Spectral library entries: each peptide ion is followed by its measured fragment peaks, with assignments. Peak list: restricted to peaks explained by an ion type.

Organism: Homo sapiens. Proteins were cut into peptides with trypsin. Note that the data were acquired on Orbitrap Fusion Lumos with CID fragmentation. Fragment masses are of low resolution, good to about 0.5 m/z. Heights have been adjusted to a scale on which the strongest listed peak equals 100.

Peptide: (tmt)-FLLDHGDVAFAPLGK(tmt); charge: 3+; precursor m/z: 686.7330
• (322.15,6) = y4 2+
• (376.14,4) = y1
• (433.17,10) = y2
• (514.29,11) = b7 2+
• (546.25,3) = y3
• (563.82,25) = b8 2+
• (585.23,2) = b3-H2O
• (590.15,2) = b9-H2O 2+
• (599.32,49) = b9 2+
• (643.31,68) = y4
• (644.31,13) = y4 13C
• (663.81,3) = b10-H2O 2+
• (670.70,4) = y11 2+
• (672.87,38) = b10 2+
• (708.41,100) = b11 2+
• (714.33,13) = y5
• (715.34,3) = y5 13C
• (718.37,2) = b4
• (756.89,3) = b12 2+
• (813.37,10) = b13 2+
• (842.07,2) = b14 2+
• (861.37,10) = y6
• (862.55,4) = y6 13C
• (932.38,8) = y7
• (1415.54,2) = b11
P(correct): 99%

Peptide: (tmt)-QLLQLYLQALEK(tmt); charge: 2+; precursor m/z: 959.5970
• (358.14,51) = b1
• (376.23,55) = y1
• (471.22,57) = b2
• (505.24,38) = y2
• (584.32,70) = b3
• (618.32,46) = y3
• (689.31,62) = y4
• (712.33,100) = b4
• (713.32,37) = b4 13C
• (817.39,41) = y5
• (825.42,96) = b5
• (826.45,47) = b5 13C
• (930.44,69) = y6
• (931.45,37) = y6 13C
• (988.52,60) = b6
• (989.50,36) = b6 13C
• (1093.47,97) = y7
• (1094.44,69) = y7 13C
• (1101.52,53) = b7
• (1102.48,37) = b7 13C
• (1206.52,59) = y8
• (1207.50,53) = y8 13C
• (1229.57,38) = b8
• (1230.54,33) = b8 13C
• (1300.61,36) = b9
• (1301.60,34) = b9 13C
• (1334.58,51) = y9
• (1447.70,38) = y10
• (1542.71,25) = b11
• (1560.74,31) = y11
P(correct): 99%